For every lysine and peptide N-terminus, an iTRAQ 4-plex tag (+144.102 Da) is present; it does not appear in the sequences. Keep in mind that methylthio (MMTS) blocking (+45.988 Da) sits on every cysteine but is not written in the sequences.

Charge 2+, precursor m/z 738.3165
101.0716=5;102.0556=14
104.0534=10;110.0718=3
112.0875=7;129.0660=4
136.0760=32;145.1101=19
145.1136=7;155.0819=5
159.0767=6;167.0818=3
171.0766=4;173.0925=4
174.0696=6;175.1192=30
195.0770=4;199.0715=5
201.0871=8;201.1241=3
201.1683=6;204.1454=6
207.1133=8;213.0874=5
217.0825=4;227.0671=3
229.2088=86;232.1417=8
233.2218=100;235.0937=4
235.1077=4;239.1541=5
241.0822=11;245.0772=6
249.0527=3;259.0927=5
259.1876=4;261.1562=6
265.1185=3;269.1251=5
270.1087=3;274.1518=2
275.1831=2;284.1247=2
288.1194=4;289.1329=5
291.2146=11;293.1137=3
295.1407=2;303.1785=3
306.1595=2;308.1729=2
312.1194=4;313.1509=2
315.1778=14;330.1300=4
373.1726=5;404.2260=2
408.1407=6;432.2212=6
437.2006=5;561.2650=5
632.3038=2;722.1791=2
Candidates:
1) SAEEAYEDMMR (confidence 99%)
Mods: only the fixed ones | Chemical formula: C57[13C]3H94N15[15N]O23S2 | Protein match: Protein bassoon (Bsn, O88737) | Residues: 1193-1203 | Precursor neutral mass: 1474.618 Da | Order taken from the database: Y6-D8
Fragment matches:
102.0556 → immonium E
104.0534 → immonium M
112.0875 → immonium R-NH3
136.0760 → immonium Y
145.1101 → intact tag
175.1192 → y1
204.1454 → a1
232.1417 → b1
275.1831 → a2
289.1329 → y2-NH3
303.1785 → b2
306.1595 → y2
312.1194 → internal AEE-H2O
330.1300 → internal AEE
404.2260 → a3
408.1407 → internal YED
432.2212 → b3
437.2006 → y3
561.2650 → b4
632.3038 → b5

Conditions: Organism: Mus musculus. An enhancer in the IGF2 locus found hypomethylated in neurons of people with major psychosis was deleted in mice to test its role in dopamine function. Striatal synaptosomes from wild-type and Igf2 enhancer knockout mice (two pools of three mice per genotype) were compared by iTRAQ 4-plex quantitative proteomics. Sample conditions: strain: 129S1 background; material: striatal synaptosomes; itraq channels: wild type and Igf2 enhancer knockout striatum pools. The protein sample was treated with trypsin for digestion. The measurements were made on Q Exactive.